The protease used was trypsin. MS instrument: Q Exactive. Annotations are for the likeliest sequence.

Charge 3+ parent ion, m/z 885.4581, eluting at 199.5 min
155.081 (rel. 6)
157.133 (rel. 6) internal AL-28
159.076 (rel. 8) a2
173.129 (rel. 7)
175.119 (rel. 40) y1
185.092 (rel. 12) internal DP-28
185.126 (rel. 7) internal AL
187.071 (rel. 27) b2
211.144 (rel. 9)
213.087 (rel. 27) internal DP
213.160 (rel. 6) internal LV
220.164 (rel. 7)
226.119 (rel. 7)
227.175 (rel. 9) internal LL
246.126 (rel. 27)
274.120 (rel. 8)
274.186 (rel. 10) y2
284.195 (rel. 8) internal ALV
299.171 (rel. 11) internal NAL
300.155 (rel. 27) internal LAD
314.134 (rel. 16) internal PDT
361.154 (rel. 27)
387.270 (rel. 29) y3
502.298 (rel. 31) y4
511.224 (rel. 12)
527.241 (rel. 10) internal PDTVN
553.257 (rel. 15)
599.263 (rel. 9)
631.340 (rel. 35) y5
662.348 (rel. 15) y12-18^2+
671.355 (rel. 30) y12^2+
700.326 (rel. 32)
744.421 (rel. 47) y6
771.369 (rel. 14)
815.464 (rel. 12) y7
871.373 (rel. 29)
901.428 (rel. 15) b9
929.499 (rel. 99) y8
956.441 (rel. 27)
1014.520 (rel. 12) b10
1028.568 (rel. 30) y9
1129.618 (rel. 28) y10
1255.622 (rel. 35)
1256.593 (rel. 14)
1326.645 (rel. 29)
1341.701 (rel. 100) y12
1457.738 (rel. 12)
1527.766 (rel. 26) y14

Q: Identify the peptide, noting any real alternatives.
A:
* ADESTNALVLLADPDTVNALEDIVR	0.99

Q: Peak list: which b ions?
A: b2, b9 and b10.